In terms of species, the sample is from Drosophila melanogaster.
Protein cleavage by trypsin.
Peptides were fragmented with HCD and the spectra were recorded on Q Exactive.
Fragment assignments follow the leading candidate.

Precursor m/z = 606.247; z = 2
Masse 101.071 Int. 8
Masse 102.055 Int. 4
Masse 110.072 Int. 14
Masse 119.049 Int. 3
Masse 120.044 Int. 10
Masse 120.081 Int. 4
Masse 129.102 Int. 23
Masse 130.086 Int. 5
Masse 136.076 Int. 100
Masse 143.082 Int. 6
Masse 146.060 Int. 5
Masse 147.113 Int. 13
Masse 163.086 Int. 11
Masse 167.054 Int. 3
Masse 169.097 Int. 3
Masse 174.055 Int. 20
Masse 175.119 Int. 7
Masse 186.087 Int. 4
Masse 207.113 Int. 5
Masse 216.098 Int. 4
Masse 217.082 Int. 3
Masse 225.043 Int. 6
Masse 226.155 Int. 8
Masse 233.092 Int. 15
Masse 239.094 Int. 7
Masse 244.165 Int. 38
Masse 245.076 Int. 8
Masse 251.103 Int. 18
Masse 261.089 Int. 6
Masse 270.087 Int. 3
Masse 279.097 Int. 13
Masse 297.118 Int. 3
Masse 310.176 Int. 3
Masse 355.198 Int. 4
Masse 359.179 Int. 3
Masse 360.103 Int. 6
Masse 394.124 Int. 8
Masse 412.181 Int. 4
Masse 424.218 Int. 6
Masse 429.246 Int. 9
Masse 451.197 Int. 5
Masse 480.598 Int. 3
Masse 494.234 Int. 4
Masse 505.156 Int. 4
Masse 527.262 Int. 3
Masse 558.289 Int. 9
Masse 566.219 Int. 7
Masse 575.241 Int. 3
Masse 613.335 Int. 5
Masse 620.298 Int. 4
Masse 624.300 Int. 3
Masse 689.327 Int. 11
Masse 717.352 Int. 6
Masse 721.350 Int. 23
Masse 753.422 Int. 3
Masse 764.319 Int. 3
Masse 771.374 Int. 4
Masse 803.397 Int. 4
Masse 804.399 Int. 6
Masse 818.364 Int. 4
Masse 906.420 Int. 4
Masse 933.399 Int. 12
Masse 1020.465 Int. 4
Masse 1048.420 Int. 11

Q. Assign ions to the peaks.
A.
| m/z | ion |
|---|---|
| 147.113 | y1 |
| 244.165 | y2 |
| 429.246 | y4 |
| 558.289 | y5 |
| 689.327 | y6 |
| 818.364 | y7 |
| 933.399 | y8 |
| 1048.420 | y9 |
| 279.097 | b2 |
| 394.124 | b3 |
| 129.102 | y1-H2O |
| 130.086 | y1-NH3 |
| 226.155 | y2-H2O |
| 355.198 | y3-NH3 |
| 261.089 | b2-H2O |
| 505.156 | b4-H2O |
| 251.103 | a2 |
| 186.087 | int GQ |
| 217.082 | int DE-CO |
| 245.076 | int DE |
| 360.103 | int DDE |
| 412.181 | int EGQP |
| 101.071 | immonium Q |
| 102.055 | immonium E |
| 136.076 | immonium Y |

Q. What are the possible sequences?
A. YDDEMEGQPK (very high)

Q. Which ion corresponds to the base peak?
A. Ion immonium Y is the peak at m/z 136.076: the immonium ion of tyrosine.